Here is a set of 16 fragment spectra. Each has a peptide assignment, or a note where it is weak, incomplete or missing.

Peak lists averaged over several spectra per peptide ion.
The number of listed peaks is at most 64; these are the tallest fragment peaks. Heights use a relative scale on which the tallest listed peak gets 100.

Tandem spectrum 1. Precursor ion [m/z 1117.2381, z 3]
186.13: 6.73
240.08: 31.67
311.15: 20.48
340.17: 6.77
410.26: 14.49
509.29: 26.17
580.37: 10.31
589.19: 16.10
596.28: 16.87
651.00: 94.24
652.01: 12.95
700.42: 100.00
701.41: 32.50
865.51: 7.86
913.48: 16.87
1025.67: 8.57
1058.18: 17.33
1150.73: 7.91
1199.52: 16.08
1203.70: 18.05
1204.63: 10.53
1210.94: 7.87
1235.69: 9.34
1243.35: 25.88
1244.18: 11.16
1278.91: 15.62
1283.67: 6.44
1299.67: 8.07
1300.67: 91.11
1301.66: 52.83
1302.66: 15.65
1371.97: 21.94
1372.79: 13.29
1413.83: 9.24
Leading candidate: LGVPAAVWAGGANAPM[Oxidation]SAADLLPPGHPDPSVLER, 90%
Calculated monoisotopic mass: 3348.6925 Da | Cleavages seen: 10 of 33
Annotation: 700.42 (y6), 651.00 (y12(2+)), 1300.67 (y12), 1301.66 (y12 isotope), 701.41 (y6 isotope), 509.29 (b6), 1243.35 (y25(2+)), 1371.97 (y27(2+)), 1203.70 (y11), 1058.18 (y20(2+)), 1278.91 (y26(2+)), 410.26 (a5), 1204.63 (y11 isotope), 580.37 (a7), 1235.69 (b14), 1413.83 (y13), 1025.67 (b22(2+)), 1150.73 (y22(2+)), 865.51 (b9), 1283.67 (y12-NH3)

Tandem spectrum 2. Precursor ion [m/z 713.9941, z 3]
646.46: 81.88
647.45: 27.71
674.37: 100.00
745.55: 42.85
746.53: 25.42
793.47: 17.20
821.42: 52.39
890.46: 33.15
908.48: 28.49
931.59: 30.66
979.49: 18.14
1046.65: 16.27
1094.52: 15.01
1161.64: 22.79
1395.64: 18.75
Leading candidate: RDGDTEFSADDGEVAEVTVK, 90%
Calculated monoisotopic mass: 2138.9604 Da | Cleavages seen: 8 of 19
Annotation: 674.37 (b6), 646.46 (y6), 821.42 (b7), 745.55 (y7), 890.46 (b8-H2O), 931.59 (y9), 908.48 (b8), 647.45 (y6 isotope), 746.53 (y7 isotope), 1161.64 (y11), 1395.64 (b13), 979.49 (b9), 793.47 (a7), 1046.65 (y10), 1094.52 (b10)

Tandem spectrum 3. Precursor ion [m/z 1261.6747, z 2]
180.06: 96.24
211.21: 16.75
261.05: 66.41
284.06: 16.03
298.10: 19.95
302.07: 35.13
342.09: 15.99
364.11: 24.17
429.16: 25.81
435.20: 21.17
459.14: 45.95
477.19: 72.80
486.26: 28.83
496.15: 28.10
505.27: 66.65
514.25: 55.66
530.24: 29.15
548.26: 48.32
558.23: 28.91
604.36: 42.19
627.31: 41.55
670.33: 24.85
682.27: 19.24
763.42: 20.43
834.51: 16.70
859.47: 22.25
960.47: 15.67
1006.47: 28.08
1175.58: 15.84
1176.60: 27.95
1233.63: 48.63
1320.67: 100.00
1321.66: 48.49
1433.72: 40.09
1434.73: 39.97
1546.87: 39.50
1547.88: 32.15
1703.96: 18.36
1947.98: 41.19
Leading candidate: LM[Oxidation]TDVPFGVLLSGGLDSSLVASVTK, 90%
Calculated monoisotopic mass: 2521.3349 Da | Cleavages seen: 10 of 24
Annotation: 1320.67 (y14), 477.19 (b4), 505.27 (y5), 261.05 (b2), 1233.63 (y13), 1321.66 (y14 isotope), 548.26 (a5), 459.14 (b4-H2O), 604.36 (y6), 1433.72 (y15), 1434.73 (y15 isotope), 1546.87 (y16), 1547.88 (y16 isotope), 558.23 (b5-H2O), 1006.47 (y10), 1176.60 (y12), 859.47 (b8-H2O)

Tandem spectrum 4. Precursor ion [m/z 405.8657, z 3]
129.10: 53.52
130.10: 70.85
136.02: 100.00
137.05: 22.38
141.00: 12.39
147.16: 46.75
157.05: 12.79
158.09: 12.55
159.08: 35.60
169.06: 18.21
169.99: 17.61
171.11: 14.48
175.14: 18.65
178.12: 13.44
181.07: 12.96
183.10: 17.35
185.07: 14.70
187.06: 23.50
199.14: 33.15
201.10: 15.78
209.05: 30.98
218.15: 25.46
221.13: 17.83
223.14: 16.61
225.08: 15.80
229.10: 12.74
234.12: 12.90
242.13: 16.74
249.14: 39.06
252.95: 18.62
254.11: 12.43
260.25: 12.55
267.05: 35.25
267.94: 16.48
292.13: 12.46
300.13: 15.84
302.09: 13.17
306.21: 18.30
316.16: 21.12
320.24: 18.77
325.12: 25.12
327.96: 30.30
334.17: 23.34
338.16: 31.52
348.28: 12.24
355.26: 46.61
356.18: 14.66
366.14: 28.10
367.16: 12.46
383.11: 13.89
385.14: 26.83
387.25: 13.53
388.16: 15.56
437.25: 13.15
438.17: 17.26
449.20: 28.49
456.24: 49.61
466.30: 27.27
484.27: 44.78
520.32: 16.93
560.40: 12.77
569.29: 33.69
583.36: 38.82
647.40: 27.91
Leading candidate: M[Oxidation]WDALVEHAK, 85% / MW[Oxidation]DALVEHAK, 15%
Same sequence; the site is what is uncertain.
Calculated monoisotopic mass: 1214.5754 Da | Cleavages seen: 8 of 9
Annotation (top candidate): 129.10 (y1-H2O), 147.16 (y1), 355.26 (y3), 484.27 (y4), 583.36 (y5), 159.08 (immonium W), 449.20 (b3), 466.30 (y4-H2O), 218.15 (y2), 334.17 (b2), 316.16 (b2-H2O), 306.21 (a2), 520.32 (b4), 356.18 (y3 isotope), 292.13 (y5(2+))

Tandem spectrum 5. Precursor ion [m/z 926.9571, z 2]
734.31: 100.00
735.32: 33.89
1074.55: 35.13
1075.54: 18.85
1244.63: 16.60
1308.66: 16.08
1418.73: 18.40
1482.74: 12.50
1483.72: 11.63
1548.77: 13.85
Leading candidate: QIESSSM[Oxidation]NLLANSSLSR, 90%
Calculated monoisotopic mass: 1851.8996 Da | Cleavages seen: 4 of 16
Annotation: 734.31 (y7), 1074.55 (y10), 735.32 (y7 isotope), 1075.54 (y10 isotope), 1308.66 (y12), 1482.74 (y14), 1483.72 (y14 isotope)

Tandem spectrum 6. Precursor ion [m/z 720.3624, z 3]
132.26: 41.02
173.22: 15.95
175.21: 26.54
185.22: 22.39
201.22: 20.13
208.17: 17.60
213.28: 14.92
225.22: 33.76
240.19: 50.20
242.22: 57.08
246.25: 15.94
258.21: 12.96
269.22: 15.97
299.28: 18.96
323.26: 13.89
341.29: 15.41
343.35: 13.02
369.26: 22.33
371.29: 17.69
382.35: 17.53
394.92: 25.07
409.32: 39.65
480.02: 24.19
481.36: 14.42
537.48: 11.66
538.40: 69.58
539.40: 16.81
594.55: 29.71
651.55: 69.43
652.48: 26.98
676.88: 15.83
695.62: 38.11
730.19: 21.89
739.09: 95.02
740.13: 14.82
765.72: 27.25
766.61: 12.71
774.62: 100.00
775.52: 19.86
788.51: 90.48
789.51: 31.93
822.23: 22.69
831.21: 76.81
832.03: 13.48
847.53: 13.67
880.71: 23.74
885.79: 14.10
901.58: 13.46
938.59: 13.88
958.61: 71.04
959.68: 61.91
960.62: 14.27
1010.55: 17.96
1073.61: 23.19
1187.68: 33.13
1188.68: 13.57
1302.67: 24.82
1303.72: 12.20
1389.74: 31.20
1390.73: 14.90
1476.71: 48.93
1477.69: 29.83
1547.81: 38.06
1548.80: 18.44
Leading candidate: LQGTVLASSDNDGLHIEYAR, 99%
Calculated monoisotopic mass: 2158.0655 Da | Cleavages seen: 18 of 19
Annotation: 774.62 (y14(2+)), 739.09 (y13(2+)), 788.51 (y6), 831.21 (y15(2+)), 958.61 (y8), 538.40 (y4), 651.55 (y5), 242.22 (b2), 1476.71 (y13), 409.32 (y3), 695.62 (y12(2+)), 1547.81 (y14), 225.22 (b2-NH3), 1187.68 (y10), 789.51 (y6 isotope), 1389.74 (y12), 1477.69 (y13 isotope), 594.55 (y10(2+)), 652.48 (y5 isotope), 175.21 (y1), 394.92 (y6(2+)), 1302.67 (y11), 480.02 (y8(2+)), 880.71 (y16(2+)), 1073.61 (y9), 822.23 (y15-H2O(2+)), 299.28 (b3), 1548.80 (y14 isotope), 382.35 (b4-H2O), 539.40 (y4 isotope), 246.25 (y2), 1390.73 (y12 isotope), 481.36 (b5-H2O), 1188.68 (y10 isotope), 901.58 (y7), 1303.72 (y11 isotope), 537.48 (y9(2+))

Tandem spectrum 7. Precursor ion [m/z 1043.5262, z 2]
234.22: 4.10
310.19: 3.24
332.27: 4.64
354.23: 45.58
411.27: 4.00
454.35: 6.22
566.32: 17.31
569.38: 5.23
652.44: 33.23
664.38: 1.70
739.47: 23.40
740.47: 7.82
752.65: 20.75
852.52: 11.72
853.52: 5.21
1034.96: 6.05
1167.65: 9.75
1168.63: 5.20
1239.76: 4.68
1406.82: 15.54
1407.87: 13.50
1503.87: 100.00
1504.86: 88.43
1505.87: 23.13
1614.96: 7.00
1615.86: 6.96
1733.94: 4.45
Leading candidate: PGAQTQPPAATLDVSPYASSK, 90%
Calculated monoisotopic mass: 2085.0378 Da | Cleavages seen: 7 of 20
Annotation: 1503.87 (y15), 1504.86 (y15 isotope), 354.23 (b4), 652.44 (y6), 739.47 (y7), 752.65 (y15(2+)), 566.32 (b6-NH3), 1406.82 (y14), 1407.87 (y14 isotope), 1167.65 (y11), 740.47 (y7 isotope), 1614.96 (y16-NH3), 1615.86 (y16-NH3 isotope), 1168.63 (y11 isotope), 234.22 (y2)

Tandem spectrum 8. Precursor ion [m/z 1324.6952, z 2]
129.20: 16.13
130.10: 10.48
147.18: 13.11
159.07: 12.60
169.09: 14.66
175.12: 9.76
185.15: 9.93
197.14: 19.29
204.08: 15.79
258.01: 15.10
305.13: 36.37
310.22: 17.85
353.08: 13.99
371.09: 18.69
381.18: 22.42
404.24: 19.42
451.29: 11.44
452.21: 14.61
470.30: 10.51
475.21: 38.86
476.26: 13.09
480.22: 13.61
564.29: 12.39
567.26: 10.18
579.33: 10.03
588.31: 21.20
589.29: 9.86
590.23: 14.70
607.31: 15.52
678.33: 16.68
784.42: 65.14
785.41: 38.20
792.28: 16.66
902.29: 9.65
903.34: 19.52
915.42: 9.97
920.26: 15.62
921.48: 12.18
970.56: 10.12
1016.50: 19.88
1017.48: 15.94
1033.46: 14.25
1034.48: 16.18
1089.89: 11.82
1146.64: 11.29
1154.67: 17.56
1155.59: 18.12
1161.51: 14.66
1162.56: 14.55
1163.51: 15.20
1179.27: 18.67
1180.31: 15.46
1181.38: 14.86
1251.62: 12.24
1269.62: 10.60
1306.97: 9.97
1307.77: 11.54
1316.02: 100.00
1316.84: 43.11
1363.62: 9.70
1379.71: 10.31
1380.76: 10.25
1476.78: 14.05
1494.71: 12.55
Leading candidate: QELVHANQIFAQN[Deamidated]PSWPVIAVTGK, 70% / QELVHANQIFAQ[Deamidated]NPSWPVIAVTGK, 15% / QELVHANQ[Deamidated]IFAQNPSWPVIAVTGK, 10%
Same sequence; the site is what is uncertain.
Annotation (top candidate): 1316.02 (parent-H2O(2+)), 784.42 (y8), 475.21 (y5), 785.41 (y8 isotope), 305.13 (y3), 588.31 (y6), 1016.50 (b9-NH3), 903.34 (b8-NH3), 404.24 (y4), 371.09 (b3), 1154.67 (y11), 678.33 (b6), 792.28 (b7), 1017.48 (b9-NH3 isotope), 204.08 (y2), 607.31 (b5), 1163.51 (b10-NH3), 258.01 (b2), 590.23 (b5-NH3), 452.21 (b4-H2O), 1033.46 (b9), 353.08 (b3-H2O), 147.18 (y1), 476.26 (y5 isotope), 159.07 (immonium W), 1494.71 (b13), 1251.62 (b11), 1269.62 (y12), 470.30 (b4), 1379.71 (b12 or y13-H2O), 970.56 (y9), 579.33 (a5)

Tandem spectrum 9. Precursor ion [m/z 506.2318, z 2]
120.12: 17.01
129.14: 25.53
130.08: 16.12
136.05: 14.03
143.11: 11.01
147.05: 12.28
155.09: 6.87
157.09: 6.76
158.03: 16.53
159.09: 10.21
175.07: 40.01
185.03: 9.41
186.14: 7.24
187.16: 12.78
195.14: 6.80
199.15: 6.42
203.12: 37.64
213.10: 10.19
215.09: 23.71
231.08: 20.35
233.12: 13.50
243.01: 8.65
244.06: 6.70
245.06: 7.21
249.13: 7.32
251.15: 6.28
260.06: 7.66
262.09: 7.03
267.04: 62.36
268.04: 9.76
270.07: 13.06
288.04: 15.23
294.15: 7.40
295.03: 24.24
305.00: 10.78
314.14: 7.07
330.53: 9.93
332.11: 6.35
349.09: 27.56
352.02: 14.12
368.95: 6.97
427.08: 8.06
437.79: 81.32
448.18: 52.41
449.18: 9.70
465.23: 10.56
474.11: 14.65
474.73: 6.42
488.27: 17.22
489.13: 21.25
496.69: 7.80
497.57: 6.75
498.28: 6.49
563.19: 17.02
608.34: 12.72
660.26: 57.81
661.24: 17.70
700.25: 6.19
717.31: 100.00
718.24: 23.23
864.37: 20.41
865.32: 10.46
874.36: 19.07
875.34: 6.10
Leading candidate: M[Oxidation]FGPDVSSR, 99%
Calculated monoisotopic mass: 1010.4491 Da | Cleavages seen: 8 of 8
Annotation: 717.31 (y7), 267.04 (a2), 660.26 (y6), 448.18 (y4), 175.07 (y1), 349.09 (y3), 295.03 (b2), 718.24 (y7 isotope), 864.37 (y8), 661.24 (y6 isotope), 563.19 (y5), 158.03 (y1-NH3), 352.02 (b3), 865.32 (y8 isotope), 245.06 (y2-NH3), 262.09 (y2), 157.09 (y1-H2O), 332.11 (y3-NH3), 700.25 (y7-NH3)

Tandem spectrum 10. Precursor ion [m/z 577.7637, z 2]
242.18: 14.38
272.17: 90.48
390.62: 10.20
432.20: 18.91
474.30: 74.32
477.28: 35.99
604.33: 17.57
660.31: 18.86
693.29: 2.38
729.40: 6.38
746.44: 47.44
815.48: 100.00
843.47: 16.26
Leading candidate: QLS[Phospho]SNATTPR, 85%
Calculated monoisotopic mass: 1153.5129 Da | Cleavages seen: 4 of 9
Annotation: 815.48 (y8-H3PO4), 272.17 (y2), 474.30 (y4), 746.44 (y7), 242.18 (b2), 729.40 (y7-NH3)

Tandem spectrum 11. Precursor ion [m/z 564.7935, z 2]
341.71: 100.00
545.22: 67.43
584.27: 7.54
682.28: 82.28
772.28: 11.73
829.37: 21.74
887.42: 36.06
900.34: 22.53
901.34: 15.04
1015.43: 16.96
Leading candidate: LDAFHEQLR, 99%
Calculated monoisotopic mass: 1127.5724 Da | Cleavages seen: 5 of 8
Annotation: 341.71 (y5(2+)), 682.28 (y5), 545.22 (y4), 900.34 (y7), 829.37 (y6), 1015.43 (y8), 901.34 (y7 isotope), 584.27 (b5)

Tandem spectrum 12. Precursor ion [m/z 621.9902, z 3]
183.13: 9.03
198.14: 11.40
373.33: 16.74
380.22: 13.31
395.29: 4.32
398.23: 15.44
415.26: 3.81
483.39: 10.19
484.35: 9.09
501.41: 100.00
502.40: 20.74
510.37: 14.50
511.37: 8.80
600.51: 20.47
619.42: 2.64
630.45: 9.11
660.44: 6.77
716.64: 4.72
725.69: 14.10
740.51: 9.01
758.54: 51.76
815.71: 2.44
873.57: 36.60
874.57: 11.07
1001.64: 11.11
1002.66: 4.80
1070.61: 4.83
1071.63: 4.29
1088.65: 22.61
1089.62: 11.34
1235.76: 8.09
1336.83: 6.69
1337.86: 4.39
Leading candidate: QASQITFSQDGTVPTRK, 99%
Calculated monoisotopic mass: 1862.9486 Da | Cleavages seen: 9 of 16
Annotation: 501.41 (y4), 758.54 (y7), 873.57 (y8), 1088.65 (y10), 502.40 (y4 isotope), 600.51 (y5), 398.23 (b4-NH3), 510.37 (b5-H2O), 725.69 (y13(2+)), 1089.62 (y10 isotope), 1001.64 (y9), 874.57 (y8 isotope), 483.39 (y4-H2O), 183.13 (b2-NH3), 740.51 (y7-H2O), 1235.76 (y11), 1336.83 (y12), 1070.61 (y10-H2O), 1002.66 (y9 isotope), 716.64 (y13-H2O(2+)), 1337.86 (y12 isotope), 415.26 (b4)

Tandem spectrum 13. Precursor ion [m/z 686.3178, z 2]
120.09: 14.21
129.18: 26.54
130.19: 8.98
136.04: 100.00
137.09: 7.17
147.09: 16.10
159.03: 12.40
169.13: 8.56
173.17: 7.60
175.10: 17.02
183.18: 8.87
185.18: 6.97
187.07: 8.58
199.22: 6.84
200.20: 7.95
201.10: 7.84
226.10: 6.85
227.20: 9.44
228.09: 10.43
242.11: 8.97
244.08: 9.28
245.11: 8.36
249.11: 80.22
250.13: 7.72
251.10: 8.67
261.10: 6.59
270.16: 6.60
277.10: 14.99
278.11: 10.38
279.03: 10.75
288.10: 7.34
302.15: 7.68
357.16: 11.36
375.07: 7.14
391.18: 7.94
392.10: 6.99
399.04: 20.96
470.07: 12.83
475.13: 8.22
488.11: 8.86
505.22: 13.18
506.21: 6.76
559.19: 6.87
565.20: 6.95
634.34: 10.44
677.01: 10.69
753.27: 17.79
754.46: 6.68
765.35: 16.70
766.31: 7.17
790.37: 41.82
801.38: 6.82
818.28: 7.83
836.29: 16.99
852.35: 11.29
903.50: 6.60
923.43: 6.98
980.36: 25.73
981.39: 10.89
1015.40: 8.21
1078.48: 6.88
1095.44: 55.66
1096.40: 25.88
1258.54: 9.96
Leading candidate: LYDGSAMENLMK, 99%
Calculated monoisotopic mass: 1370.6210 Da | Cleavages seen: 11 of 11
Annotation: 136.04 (immonium Y), 249.11 (a2), 1095.44 (y10), 1096.40 (y10 isotope), 980.36 (y9), 836.29 (y7), 765.35 (y6), 147.09 (y1), 277.10 (b2), 505.22 (y4), 981.39 (b9), 634.34 (y5), 278.11 (y2), 1258.54 (y11), 391.18 (y3), 818.28 (y7-H2O), 766.31 (y6 isotope), 392.10 (b3), 923.43 (y8), 1078.48 (y10-NH3), 261.10 (y2-NH3)

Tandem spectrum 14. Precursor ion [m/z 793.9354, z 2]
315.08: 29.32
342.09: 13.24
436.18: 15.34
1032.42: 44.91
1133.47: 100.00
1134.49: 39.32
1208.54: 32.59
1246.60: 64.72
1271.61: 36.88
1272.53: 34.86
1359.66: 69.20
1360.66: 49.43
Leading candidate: QVILTDDIEEVGKK, 90%
Calculated monoisotopic mass: 1585.8563 Da | Cleavages seen: 4 of 13
Annotation: 1133.47 (y10), 1359.66 (y12), 1246.60 (y11), 1360.66 (y12 isotope), 1032.42 (y9), 1134.49 (y10 isotope), 315.08 (y3-NH3), 436.18 (b4-H2O)

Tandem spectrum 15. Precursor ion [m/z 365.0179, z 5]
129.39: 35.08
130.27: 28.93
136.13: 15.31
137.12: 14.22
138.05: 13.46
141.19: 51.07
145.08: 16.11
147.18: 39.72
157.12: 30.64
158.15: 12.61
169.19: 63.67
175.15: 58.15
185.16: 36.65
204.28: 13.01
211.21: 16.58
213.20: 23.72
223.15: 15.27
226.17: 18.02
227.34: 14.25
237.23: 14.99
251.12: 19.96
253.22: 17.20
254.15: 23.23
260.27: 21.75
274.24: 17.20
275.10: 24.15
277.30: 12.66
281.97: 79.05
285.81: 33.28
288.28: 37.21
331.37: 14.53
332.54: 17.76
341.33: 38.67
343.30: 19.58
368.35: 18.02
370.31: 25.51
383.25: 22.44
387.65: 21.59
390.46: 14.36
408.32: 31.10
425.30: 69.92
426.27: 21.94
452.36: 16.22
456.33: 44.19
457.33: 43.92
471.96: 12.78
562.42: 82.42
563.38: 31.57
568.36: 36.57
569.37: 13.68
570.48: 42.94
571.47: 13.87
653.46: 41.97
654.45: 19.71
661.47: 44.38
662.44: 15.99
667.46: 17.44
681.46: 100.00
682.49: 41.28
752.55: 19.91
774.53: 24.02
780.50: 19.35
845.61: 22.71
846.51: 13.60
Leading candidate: LARDPQVVPALVHHLR, 99%
Calculated monoisotopic mass: 1820.0533 Da | Cleavages seen: 14 of 15
Annotation: 681.46 (b6), 562.42 (y4), 281.97 (y4(2+)), 425.30 (y3), 175.15 (y1), 661.47 (y5), 456.33 (b4), 682.49 (b6 isotope), 341.33 (b3), 288.28 (y2), 185.16 (b2), 563.38 (y4 isotope), 157.12 (a2 or y1-H2O), 774.53 (y6), 213.20 (y3(2+)), 845.61 (y7), 426.27 (y3 isotope), 752.55 (a7), 780.50 (b7), 662.44 (y5 isotope), 331.37 (y5(2+)), 846.51 (y7 isotope), 471.96 (y8(2+)), 277.30 (b5(2+))

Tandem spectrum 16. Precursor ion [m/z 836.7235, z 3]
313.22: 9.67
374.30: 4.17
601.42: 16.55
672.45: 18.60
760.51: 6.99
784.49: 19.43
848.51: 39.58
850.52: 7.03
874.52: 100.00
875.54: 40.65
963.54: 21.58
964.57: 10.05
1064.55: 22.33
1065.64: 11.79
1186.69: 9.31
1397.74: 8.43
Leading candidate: LRSPFASDPSQEETDGPEM[Oxidation]AVTK, 90%
Calculated monoisotopic mass: 2507.1486 Da | Cleavages seen: 7 of 22
Annotation: 874.52 (b8), 848.51 (y8), 1064.55 (y10), 963.54 (y9), 672.45 (b6), 601.42 (b5), 1065.64 (y10 isotope), 964.57 (y9 isotope), 1186.69 (b11), 850.52 (b16-H2O(2+)), 760.51 (y14-H2O(2+))

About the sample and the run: The sample comes from Zea mays. Fragmentation type: HCD. Expect fragment mass errors of up to 0.5 m/z.